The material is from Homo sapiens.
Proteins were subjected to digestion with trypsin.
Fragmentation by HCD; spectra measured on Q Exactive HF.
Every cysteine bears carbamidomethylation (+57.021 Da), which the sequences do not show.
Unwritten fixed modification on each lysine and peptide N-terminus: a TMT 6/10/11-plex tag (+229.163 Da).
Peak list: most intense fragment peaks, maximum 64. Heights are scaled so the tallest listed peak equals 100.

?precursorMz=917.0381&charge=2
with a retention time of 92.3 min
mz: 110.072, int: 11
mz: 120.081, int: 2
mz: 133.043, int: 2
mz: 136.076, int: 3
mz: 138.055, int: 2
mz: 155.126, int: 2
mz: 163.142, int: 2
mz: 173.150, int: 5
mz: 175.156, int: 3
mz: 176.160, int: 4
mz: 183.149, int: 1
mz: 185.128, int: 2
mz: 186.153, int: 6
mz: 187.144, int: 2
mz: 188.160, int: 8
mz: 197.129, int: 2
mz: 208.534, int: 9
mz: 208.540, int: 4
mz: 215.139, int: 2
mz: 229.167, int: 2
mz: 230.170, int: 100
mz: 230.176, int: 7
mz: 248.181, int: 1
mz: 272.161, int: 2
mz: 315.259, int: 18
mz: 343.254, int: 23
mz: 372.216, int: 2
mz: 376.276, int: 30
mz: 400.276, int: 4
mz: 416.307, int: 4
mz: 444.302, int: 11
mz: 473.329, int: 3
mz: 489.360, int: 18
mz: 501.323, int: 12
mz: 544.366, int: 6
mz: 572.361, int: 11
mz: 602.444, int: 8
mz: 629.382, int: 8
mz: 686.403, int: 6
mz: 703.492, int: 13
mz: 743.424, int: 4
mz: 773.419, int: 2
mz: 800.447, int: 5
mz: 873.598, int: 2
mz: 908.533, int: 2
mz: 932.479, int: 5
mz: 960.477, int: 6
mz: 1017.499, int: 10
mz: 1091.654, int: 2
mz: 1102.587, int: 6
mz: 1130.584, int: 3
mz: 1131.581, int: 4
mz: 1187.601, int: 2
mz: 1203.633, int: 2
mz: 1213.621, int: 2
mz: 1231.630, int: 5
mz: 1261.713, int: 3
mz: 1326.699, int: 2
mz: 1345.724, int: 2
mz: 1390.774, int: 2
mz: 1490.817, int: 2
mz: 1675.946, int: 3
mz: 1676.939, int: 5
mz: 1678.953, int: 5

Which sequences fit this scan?
LTGAGGGGCGITLLK
Probability correct: 99%

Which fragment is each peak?
376.276 y1 +K | 489.360 y2 +L | 602.444 y3 +L | 703.492 y4 +T | 873.598 y6 +GI | 1261.713 y11 | 1490.817 y14 +TGA | 343.254 b1 +L | 444.302 b2 +T | 501.323 b3 +G | 572.361 b4 +A | 629.382 b5 +G | 686.403 b6 +G | 743.424 b7 +G | 800.447 b8 +G | 960.477 b9 +C | 1017.499 b10 +G | 1130.584 b11 +I | 1231.630 b12 +T | 1213.621 b12-H2O | 1326.699 b13-H2O | 315.259 a1 | 416.307 a2 | 473.329 a3 | 544.366 a4 | 932.479 a9 | 1102.587 a11 | 1203.633 a12 | 187.144 int IT-CO | 197.129 int IT-H2O | 215.139 int IT | 272.161 int GIT | 133.043 imm. C(cam) | 230.170 whole tag | 1131.581 b11 13C

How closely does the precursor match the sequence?
Theoretical m/z = 917.0371, thus error = +1.1 ppm.

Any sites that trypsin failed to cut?
None.

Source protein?
Mevalonate kinase (MVK, Q03426), residues 331 to 345.

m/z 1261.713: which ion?
m/z 1261.713 corresponds to y11, i.e. the last 11 residues (GGGGCGITLLK), charge 1+.